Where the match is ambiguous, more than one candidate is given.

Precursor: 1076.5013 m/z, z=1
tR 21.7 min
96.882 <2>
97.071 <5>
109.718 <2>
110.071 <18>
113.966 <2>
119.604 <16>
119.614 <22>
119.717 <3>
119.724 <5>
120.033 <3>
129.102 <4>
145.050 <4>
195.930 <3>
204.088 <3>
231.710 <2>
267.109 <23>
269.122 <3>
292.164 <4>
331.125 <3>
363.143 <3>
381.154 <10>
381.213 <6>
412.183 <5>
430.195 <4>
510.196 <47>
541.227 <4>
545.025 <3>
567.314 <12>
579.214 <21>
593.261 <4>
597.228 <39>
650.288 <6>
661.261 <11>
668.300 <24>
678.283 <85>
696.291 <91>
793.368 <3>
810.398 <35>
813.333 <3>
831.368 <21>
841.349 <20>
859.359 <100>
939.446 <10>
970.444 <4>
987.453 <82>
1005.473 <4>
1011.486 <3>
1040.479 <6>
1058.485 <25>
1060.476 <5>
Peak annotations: immonium H at 110.07, b2 at 267.11, YK internal at 292.16, NES internal at 331.13, b3 at 381.15, y3 at 381.21, NESV internal at 430.20, b4 at 510.20, y5 at 567.31, b5-H2O at 579.21, b5 at 597.23, a6 at 668.30, b6-H2O at 678.28, b6 at 696.29, y7-NH3 at 793.37, y7 at 810.40, a7 at 831.37, b7-H2O at 841.35, b7 at 859.36, y8 at 939.45, b8 at 987.45, precursor-H2O at 1058.49
Peptide candidates:
1) HENESVYKA | 0.99
Molecular formula: C46H69N13O17; Intensity explained: 83%; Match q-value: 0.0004; Organism: Homo sapiens; Observed mass: 1075.494 Da

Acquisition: The sample comes from Homo sapiens. Recorded for this sample: strain: HMy2.C1R transfected with HLA-B*40:02; material: B lymphoblastoid cells; extract: HLA class I-bound peptides (W6/32 immunoaffinity, acid elution). Digestion: none; peptides measured without protease treatment. For these measurements the instrument was Q Exactive and fragmentation was done by HCD.